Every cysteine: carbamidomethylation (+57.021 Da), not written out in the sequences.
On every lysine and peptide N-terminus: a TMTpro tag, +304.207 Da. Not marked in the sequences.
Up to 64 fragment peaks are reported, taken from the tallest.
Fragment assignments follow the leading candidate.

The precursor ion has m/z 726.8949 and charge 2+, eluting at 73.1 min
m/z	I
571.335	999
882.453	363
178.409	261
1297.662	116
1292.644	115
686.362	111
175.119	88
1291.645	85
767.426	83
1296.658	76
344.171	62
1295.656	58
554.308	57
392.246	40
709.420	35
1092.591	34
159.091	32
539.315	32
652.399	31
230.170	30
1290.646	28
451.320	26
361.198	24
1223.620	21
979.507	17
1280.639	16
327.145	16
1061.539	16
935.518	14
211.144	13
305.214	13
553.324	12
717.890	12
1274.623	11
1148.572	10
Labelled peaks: y1+ +R at 175.12 | y2+ +W at 361.20 | y4+ +PI at 571.34 | y5+ +D at 686.36 | y8+ +FLD at 1061.54 | b1+ +S at 392.25 | b2+ +F at 539.32 | b3+ +L at 652.40 | b4+ +D at 767.43 | b5+ +D at 882.45 | b6+ +P at 979.51 | b7+ +I at 1092.59 | y2-NH3+ at 344.17 | y4-H2O+ at 553.32 | y4-NH3+ at 554.31 | p-H2O++ at 717.89 | internal PI at 211.14 | imm(W) at 159.09 | whole tag at 305.21
Proposed sequence: SFLDDPIWR
P(correct): 99%
Molecular formula: C62[13C]7H102N14[15N]2O18; Explained intensity: 69%; Bonds covered: 8 of 8; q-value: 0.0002; Protein: Cytoplasmic FMR1-interacting protein 1 (CYFIP1, Q7L576); Protein's organism: Homo sapiens; Measured neutral mass: 1451.775 Da; Order taken from the database: none

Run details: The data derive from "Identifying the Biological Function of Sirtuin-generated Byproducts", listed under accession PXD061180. Organism(s): Homo sapiens. Proteins were digested with trypsin. Setup: Orbitrap Fusion Lumos, HCD.